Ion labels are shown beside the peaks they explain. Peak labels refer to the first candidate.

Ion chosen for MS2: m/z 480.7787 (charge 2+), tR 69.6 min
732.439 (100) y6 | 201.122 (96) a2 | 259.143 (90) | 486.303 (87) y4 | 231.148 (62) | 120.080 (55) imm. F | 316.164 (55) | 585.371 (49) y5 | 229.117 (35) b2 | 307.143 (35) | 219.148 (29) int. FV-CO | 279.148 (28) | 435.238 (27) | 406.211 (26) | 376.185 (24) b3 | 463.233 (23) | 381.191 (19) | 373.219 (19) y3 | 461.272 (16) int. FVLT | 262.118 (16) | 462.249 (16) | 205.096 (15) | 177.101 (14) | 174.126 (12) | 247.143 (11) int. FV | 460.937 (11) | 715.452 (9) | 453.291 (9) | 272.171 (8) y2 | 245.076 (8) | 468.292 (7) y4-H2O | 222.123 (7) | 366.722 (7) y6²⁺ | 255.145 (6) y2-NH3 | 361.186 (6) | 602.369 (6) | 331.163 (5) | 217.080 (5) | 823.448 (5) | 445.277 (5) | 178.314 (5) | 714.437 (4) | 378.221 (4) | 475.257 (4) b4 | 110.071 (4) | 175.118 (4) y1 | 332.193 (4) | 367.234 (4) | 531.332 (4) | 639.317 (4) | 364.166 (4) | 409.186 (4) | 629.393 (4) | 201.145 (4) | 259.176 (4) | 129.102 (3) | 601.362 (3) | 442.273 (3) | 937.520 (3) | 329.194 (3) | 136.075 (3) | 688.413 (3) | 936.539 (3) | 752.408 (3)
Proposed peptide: DIFVLTPR 99%
Modifications: none; Formula: C45H73N11O12; Precursor mass error: -1.2 ppm; Observed mass: 959.543 Da; Order not shown by the fragments: D1-I2

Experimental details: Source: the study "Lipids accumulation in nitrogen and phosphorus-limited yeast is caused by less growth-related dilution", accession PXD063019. The study covers Yarrowia lipolytica and Rhodotorula toruloides. Conditions of this sample: strain: IFO0880; material: cells; method: label-free data-dependent acquisition, Orbitrap Fusion Lumos. Protease: trypsin. Frag. method: HCD.